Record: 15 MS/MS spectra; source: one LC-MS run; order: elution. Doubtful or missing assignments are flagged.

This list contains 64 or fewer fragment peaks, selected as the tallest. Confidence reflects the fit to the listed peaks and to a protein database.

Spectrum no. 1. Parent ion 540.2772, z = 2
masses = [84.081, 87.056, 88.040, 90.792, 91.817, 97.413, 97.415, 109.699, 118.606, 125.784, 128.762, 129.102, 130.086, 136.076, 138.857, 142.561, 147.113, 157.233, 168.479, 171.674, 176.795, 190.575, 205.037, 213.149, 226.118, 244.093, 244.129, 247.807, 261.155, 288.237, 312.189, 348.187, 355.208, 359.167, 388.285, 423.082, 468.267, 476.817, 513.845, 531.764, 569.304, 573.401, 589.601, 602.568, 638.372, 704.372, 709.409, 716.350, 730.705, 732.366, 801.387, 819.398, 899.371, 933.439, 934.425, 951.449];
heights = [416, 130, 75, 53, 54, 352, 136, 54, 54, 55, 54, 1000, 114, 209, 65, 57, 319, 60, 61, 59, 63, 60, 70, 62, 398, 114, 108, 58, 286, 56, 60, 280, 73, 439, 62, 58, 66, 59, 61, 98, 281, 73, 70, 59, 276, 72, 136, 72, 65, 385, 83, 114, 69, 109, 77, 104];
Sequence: SRDPIYSNK
Confidence in the match: secure, 99%
Mods: none
Precursor mass error: -0.8 ppm
Order taken from the database: S1-D3, P4-I5
Identified fragments:
- 147.113: y1
- 261.155: y2
- 348.187: y3
- 359.167: b3
- 569.304: b5
- 732.366: b6
- 819.398: b7
- 933.439: b8
- 129.102: y1-H2O
- 130.086: y1-NH3
- 244.129: y2-NH3
- 801.387: b7-H2O
- 704.372: a6
- 531.764: prec-NH3 2+
- 84.081: Imm-K-NH3
- 87.056: Imm-N
- 88.040: Imm-D
- 136.076: Imm-Y

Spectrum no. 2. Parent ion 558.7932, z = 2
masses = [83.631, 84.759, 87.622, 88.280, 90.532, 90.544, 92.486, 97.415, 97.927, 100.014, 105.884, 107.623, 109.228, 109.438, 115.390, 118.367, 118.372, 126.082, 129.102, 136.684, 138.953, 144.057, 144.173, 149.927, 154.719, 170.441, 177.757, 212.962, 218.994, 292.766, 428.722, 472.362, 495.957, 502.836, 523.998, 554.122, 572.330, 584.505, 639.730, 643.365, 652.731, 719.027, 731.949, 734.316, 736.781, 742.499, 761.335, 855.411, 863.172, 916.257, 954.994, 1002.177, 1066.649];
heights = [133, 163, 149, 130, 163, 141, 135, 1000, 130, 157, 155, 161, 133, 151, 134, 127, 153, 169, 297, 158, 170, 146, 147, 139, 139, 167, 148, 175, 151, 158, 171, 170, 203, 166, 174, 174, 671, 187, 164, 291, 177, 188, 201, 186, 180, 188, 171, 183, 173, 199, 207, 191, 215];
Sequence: ETDKAHIFR
Confidence in the match: probable, 90%
Mods: none
Precursor mass error: -0.5 ppm
Order taken from the database: E1-K4, H6-R9
Identified fragments:
- 572.330: y4
- 643.365: y5

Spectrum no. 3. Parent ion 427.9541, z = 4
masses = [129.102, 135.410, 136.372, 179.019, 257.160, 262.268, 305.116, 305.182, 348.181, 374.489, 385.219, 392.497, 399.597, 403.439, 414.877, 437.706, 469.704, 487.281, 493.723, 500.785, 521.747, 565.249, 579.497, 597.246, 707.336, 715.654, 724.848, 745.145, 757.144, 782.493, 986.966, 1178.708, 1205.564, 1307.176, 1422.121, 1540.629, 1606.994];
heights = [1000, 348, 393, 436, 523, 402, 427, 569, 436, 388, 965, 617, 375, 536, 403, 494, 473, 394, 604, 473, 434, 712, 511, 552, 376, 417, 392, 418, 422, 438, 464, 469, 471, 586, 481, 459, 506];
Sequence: KQQLGSEGYHEM[Oxidation]GTK
Confidence in the match: probable, 90%
Mods: oxidation on M12
Precursor mass error: -0.8 ppm
Order taken from the database: K1-Q2, L4-E7, G8-M12, G13-K15
Identified fragments:
- 305.182: y3
- 469.704: y8 2+
- 257.160: b2
- 385.219: b3
- 129.102: y1-H2O
- 437.706: y8-CH4SO 2+
- 597.246: y11-H2O 2+

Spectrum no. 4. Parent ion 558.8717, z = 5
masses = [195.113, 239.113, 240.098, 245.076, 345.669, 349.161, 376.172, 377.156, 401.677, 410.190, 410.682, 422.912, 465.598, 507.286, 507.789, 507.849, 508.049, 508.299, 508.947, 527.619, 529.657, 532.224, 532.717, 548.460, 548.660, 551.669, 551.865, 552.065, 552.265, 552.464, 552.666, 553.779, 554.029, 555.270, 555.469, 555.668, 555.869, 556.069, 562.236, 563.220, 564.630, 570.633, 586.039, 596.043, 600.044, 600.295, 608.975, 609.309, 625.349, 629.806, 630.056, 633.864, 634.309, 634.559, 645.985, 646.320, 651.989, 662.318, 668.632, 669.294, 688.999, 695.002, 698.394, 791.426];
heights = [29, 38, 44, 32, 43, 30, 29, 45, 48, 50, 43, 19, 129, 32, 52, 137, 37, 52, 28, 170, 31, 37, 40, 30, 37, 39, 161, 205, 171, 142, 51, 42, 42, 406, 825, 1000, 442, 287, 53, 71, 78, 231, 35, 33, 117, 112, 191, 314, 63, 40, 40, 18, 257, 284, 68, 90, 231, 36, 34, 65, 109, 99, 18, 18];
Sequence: QQHGEKEEDEGEQPRPFPFPRPR
Confidence in the match: probable, 90%
Mods: none
Precursor mass error: -1.7 ppm
Order taken from the database: Q1-K6, G11-E12, P14-R15, P16-R23
Identified fragments:
- 507.286: y8 2+
- 633.864: y10 2+
- 422.912: y10 3+
- 465.598: y11 3+
- 527.619: y13 3+
- 570.633: y14 3+
- 608.975: y15 3+
- 651.989: y16 3+
- 695.002: y17 3+
- 508.299: y4-NH3
- 625.349: y10-NH3 2+
- 239.113: b2-H2O
- 240.098: b2-NH3
- 376.172: b3-H2O
- 377.156: b3-NH3
- 562.236: b5-H2O
- 563.220: b5-NH3
- 345.669: b6-H2O 2+
- 410.190: b7-H2O 2+
- 410.682: b7-NH3 2+
- 532.224: b9-H2O 2+
- 532.717: b9-NH3 2+
- 555.270: prec-H2O 5+
- 555.469: prec-NH3 5+
- 555.668: prec-NH3 5+ isotope
- 555.869: prec-NH3 5+ 2nd isotope
- 556.069: prec-NH3 5+ 3rd isotope
- 609.309: y15 3+ isotope

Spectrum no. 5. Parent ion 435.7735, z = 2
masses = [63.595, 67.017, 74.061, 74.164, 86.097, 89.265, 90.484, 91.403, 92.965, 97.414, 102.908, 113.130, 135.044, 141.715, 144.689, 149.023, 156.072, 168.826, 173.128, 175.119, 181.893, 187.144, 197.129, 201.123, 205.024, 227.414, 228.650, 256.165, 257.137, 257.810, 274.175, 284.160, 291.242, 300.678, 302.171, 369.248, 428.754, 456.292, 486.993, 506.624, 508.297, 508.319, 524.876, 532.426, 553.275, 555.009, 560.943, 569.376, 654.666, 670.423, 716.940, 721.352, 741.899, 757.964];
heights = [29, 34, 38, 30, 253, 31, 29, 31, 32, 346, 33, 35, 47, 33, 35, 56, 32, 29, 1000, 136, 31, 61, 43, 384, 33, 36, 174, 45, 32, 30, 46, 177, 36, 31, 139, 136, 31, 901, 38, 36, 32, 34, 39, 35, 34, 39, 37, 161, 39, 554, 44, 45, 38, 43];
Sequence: TLSLAPLR
Confidence in the match: favoured, 70%
Lower-ranked matches: another sequence or form - outside chance, 30%
Identified fragments:
- 175.119: y1
- 456.292: y4
- 228.650: y4 2+
- 569.376: y5
- 302.171: b3
- 197.129: b2-H2O
- 284.160: b3-H2O
- 74.061: a1
- 187.144: a2
- 274.175: a3
- 86.097: Imm-L/I

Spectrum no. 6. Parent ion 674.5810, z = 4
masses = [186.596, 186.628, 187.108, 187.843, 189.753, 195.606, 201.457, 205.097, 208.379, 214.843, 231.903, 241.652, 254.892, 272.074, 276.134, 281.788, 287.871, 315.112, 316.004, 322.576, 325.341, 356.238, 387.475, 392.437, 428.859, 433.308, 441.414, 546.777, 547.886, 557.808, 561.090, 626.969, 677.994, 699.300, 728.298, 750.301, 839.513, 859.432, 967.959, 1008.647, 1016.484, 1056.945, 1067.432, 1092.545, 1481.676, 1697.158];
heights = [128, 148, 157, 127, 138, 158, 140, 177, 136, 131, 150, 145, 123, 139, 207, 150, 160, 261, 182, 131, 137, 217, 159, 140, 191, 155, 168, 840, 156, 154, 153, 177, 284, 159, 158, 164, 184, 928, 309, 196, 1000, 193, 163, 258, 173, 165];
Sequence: GAIGFAFPGC[Carbamidomethyl]PETFEKPQQQSSRR
Confidence in the match: uncertain, 60%
Lower-ranked matches: another sequence or form - uncertain, 40%
Identified fragments:
- 557.808: y9 2+
- 859.432: y14 2+
- 1016.484: y17 2+
- 677.994: y17 3+
- 967.959: b18 2+
- 276.134: internal GFA
- 315.112: internal PGC[Carbamidomethyl]

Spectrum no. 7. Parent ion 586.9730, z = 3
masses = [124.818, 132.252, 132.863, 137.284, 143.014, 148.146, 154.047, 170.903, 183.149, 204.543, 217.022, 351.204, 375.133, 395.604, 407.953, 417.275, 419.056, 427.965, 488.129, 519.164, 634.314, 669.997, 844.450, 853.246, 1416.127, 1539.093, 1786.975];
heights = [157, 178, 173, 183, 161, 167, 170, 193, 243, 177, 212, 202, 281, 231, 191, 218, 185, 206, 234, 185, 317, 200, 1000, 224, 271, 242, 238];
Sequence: C[Carbamidomethyl]DVIVINTPLTEQTR
Confidence in the match: uncertain, 60%
Lower-ranked matches: another sequence or form - uncertain, 40%
Identified fragments:
- 634.314: y5
- 844.450: y7
- 375.133: b3

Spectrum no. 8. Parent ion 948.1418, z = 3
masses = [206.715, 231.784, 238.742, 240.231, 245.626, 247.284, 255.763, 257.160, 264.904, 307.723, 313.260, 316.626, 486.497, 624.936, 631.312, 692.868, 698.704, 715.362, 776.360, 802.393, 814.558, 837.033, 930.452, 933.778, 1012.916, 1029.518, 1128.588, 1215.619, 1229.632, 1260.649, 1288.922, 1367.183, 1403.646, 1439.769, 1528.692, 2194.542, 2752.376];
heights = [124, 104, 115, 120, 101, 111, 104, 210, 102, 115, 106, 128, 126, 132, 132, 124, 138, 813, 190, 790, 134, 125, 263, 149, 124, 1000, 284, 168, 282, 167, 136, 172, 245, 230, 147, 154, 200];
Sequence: GGGIEVDSTGKEIC[Carbamidomethyl]PLTVVQSPNELDK
Confidence in the match: probable, 90%
Mods: carbamidomethylation on C14
Precursor mass error: -1.1 ppm
Order taken from the database: G1-C14, P15-L16, P22-K27
Identified fragments:
- 715.362: y6
- 802.393: y7
- 930.452: y8
- 1029.518: y9
- 1128.588: y10
- 1229.632: y11
- 1439.769: y13
- 1403.646: b14

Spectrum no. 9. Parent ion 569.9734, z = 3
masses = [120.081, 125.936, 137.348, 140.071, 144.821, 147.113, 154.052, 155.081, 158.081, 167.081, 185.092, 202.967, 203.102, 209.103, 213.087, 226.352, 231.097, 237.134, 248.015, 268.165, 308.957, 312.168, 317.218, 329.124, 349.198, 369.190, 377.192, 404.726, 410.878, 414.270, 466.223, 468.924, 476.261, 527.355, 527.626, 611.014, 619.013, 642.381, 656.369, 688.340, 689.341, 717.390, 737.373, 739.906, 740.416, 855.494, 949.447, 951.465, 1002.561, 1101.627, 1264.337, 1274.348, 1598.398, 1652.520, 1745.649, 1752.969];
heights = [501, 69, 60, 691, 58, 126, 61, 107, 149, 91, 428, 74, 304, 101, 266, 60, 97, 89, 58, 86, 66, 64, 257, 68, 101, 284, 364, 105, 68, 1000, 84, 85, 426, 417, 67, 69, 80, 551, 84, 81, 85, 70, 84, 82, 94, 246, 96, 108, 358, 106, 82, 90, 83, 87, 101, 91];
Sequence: ETPAAHVFNVDLPGLK
Confidence in the match: secure, 99%
Mods: none
Precursor mass error: -0.5 ppm
Order taken from the database: E1-T2, P3-H6, N9-V10, G14-L15
Identified fragments:
- 147.113: y1
- 317.218: y3
- 414.270: y4
- 527.355: y5
- 642.381: y6
- 855.494: y8
- 1002.561: y9
- 1101.627: y10
- 231.097: b2
- 213.087: b2-H2O
- 688.340: b7-H2O
- 949.447: b9-H2O
- 203.102: a2
- 155.081: internal PG
- 209.103: internal AH
- 237.134: internal HV
- 268.165: internal LPG
- 377.192: internal PAAH
- 476.261: internal PAAHV
- 120.081: Imm-F

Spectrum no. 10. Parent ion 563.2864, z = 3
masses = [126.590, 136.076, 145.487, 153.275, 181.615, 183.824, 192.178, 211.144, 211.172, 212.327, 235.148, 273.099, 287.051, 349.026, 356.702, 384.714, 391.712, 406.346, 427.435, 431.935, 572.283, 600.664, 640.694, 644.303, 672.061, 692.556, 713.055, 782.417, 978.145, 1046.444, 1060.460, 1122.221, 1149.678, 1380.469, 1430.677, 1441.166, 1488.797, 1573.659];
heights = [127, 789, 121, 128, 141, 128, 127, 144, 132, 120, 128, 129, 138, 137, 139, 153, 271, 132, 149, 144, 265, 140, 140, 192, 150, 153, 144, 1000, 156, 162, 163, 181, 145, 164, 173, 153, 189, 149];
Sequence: TWVQEYVPLYYAR
Confidence in the match: probable, 90%
Mods: none
Precursor mass error: -1.9 ppm
Order taken from the database: T1-E5, Y6-V7, P8-L9, Y10-R13
Identified fragments:
- 572.283: y4
- 782.417: y6
- 391.712: y6 2+
- 644.303: b5
- 136.076: Imm-Y

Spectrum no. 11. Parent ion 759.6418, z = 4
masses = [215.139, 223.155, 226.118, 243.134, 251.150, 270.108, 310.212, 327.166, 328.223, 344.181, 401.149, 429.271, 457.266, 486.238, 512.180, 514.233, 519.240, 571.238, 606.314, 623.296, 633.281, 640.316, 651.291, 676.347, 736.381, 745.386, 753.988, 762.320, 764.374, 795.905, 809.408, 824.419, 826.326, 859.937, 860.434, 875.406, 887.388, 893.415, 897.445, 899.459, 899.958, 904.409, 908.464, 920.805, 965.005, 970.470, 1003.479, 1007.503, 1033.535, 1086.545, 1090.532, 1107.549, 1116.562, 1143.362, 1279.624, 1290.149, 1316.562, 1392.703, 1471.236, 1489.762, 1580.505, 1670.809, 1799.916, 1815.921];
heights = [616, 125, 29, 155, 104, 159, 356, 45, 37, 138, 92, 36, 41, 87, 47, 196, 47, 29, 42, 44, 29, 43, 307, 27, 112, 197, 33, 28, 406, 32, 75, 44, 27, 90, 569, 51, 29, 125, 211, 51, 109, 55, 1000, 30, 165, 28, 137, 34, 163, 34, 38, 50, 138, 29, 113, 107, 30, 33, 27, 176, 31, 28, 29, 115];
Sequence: ITLEPGDMIHIPAGTPLYIVNRDENEK
Confidence in the match: secure, 99%
Mods: none
Precursor mass error: -1.7 ppm
Order taken from the database: I1-T2, P5-I9, N21-D23, E24-N25, E26-K27
Identified fragments:
- 519.240: y4
- 904.409: y7
- 1003.479: y8
- 1116.562: y9
- 1279.624: y10
- 640.316: y10 2+
- 1392.703: y11
- 1489.762: y12
- 745.386: y12 2+
- 795.905: y13 2+
- 824.419: y14 2+
- 859.937: y15 2+
- 1815.921: y16
- 908.464: y16 2+
- 965.005: y17 2+
- 1033.535: y18 2+
- 1290.149: y23 2+
- 860.434: y23 3+
- 215.139: b2
- 328.223: b3
- 457.266: b4
- 1107.549: b10
- 920.805: b25 3+
- 887.388: y7-NH3
- 736.381: y12-H2O 2+
- 899.459: y16-H2O 2+
- 899.958: y16-NH3 2+
- 310.212: b3-H2O
- 429.271: a4
- 223.155: internal IH-CO
- 226.118: internal PAG
- 243.134: internal LE
- 251.150: internal IH
- 270.108: internal PGD
- 327.166: internal PAGT
- 344.181: internal TLE
- 401.149: internal PGDM
- 514.233: internal PGDMI
- 651.291: internal PGDMIH

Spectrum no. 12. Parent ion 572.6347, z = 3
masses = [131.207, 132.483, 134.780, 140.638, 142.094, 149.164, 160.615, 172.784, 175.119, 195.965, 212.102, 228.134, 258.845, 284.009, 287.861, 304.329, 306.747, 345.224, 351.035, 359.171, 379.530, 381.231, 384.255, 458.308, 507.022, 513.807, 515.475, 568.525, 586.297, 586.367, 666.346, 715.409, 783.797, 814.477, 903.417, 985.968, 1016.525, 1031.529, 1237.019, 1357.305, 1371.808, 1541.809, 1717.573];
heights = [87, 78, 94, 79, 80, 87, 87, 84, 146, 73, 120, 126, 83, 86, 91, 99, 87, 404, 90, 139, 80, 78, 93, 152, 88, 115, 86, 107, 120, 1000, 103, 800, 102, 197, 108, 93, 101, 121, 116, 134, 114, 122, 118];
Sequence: LNPNFVGC[Carbamidomethyl]VEGALGIR
Confidence in the match: secure, 99%
Mods: carbamidomethylation on C8
Precursor mass error: -0.1 ppm
Order taken from the database: L1-N2, P3-F5, G7-C8, G11-A12, G14-I15
Identified fragments:
- 175.119: y1
- 345.224: y3
- 458.308: y4
- 586.367: y6
- 715.409: y7
- 814.477: y8
- 1031.529: y10
- 228.134: b2
- 586.297: b5
- 212.102: internal NP
- 359.171: internal PNF

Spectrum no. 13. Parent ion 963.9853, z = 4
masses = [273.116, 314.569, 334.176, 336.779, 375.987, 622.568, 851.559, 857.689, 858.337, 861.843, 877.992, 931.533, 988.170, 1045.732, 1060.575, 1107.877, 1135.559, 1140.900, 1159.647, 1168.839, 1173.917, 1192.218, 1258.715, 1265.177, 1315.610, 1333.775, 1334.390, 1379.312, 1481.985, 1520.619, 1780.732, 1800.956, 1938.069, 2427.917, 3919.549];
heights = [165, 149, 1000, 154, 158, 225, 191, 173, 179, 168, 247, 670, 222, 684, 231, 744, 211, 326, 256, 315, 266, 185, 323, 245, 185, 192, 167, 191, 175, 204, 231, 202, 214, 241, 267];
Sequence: AYVVVNDSC[Carbamidomethyl]YHQLVSHWLNTHAVVEPFIIATNR
Confidence in the match: uncertain, 60%
Lower-ranked matches: another sequence or form - uncertain, 40%
Identified fragments:
- 931.533: y8
- 1060.575: y9
- 1159.647: y10
- 1258.715: y11
- 1107.877: y28 3+
- 1140.900: y29 3+
- 1173.917: y30 3+
- 334.176: b3

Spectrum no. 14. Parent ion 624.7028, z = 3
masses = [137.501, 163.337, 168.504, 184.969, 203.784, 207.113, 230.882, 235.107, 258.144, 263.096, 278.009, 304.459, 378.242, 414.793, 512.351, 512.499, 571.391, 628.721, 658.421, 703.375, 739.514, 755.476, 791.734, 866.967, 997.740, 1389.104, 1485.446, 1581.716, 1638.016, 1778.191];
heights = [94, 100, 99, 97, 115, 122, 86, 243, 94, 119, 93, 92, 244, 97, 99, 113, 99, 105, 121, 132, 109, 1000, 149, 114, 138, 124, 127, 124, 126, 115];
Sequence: YAVVSAIAASAIPSLVLAR
Confidence in the match: uncertain, 60%
Lower-ranked matches: another sequence or form - uncertain, 40%
Identified fragments:
- 571.391: y5
- 658.421: y6
- 755.476: y7
- 378.242: y7 2+
- 235.107: b2
- 207.113: a2
- 258.144: internal VSA

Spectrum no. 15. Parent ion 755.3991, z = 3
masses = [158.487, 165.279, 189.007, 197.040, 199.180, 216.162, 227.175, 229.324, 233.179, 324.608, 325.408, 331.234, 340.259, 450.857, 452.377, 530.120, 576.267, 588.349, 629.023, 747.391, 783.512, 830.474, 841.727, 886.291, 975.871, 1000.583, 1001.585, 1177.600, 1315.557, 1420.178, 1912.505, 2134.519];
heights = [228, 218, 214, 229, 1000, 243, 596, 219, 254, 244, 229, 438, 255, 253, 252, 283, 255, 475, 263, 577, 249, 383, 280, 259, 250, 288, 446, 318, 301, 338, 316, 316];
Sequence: LLIEDYPYAADGLEIWAAIK
Confidence in the match: probable, 90%
Mods: none
Precursor mass error: -1.0 ppm
Order taken from the database: E4-Y6, P7-D11, G12-L13, E14-I15, W16-A17, A18-K20
Identified fragments:
- 331.234: y3
- 588.349: y5
- 830.474: y7
- 1000.583: y9
- 227.175: b2
- 340.259: b3
- 747.391: b6
- 199.180: a2

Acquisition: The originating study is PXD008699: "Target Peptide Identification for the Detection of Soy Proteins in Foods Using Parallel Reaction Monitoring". The sample analysed here came from Glycine max. Soy ingredients extracted in 50 mM Tris-HCl pH 8.6 with 6 M urea, 20 mM DTT, 1% PVPP; in-solution trypsin digestion, C18 spin column cleanup; LC-MS/MS top 10 data-dependent acquisition on Q Exactive Plus Orbitrap. Conditions of this sample: material: seed (soy ingredient); extract: Tris-HCl urea DTT PVPP buffer, tryptic digest. Proteins were digested with trypsin. The fragmentation method was HCD.